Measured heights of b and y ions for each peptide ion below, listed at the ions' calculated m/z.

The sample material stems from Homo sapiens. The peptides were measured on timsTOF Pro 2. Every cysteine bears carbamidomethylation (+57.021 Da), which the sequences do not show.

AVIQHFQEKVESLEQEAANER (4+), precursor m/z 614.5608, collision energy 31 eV
(304.1616, 12) "y2"
(409.1936, 24) "y7++"
(418.2045, 26) "y3"
(489.2416, 43) "y4"
(541.2931, 26) "b9++"
(549.3143, 26) "b5"
(560.2787, 100) "y5"
(573.7729, 25) "y10++"
(689.3213, 78) "y6"
(698.8646, 35) "b12++"
(817.3799, 6) "y7"
(819.9279, 12) "b14++"
(824.4413, 13) "b7"
(946.4225, 22) "y8"
(953.4839, 14) "b8"
(1081.5789, 6) "b9"
(1192.5957, 11) "y20++"

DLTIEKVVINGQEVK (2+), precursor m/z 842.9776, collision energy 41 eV
(229.1183, 82) "b2"
(330.1660, 26) "b3"
(375.2238, 63) "y3"
(443.2500, 66) "b4"
(560.3038, 34) "y5"
(572.2926, 24) "b5"
(674.3468, 100) "y6"
(787.4308, 40) "y7"
(799.4560, 10) "b7"
(886.4993, 47) "y8"
(898.5244, 52) "b8"
(985.5677, 11) "y9"
(1113.6626, 45) "y10"
(1242.7052, 35) "y11"
(1355.7893, 10) "y12"
(1439.7740, 30) "b13"
(1456.8369, 12) "y13"

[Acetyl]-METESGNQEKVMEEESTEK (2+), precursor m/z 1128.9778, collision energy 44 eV
(276.1554, 85) "y2"
(404.1486, 100) "b3"
(593.2777, 35) "y5"
(722.3203, 70) "y6"
(982.4034, 32) "y8"
(1081.4718, 12) "y9"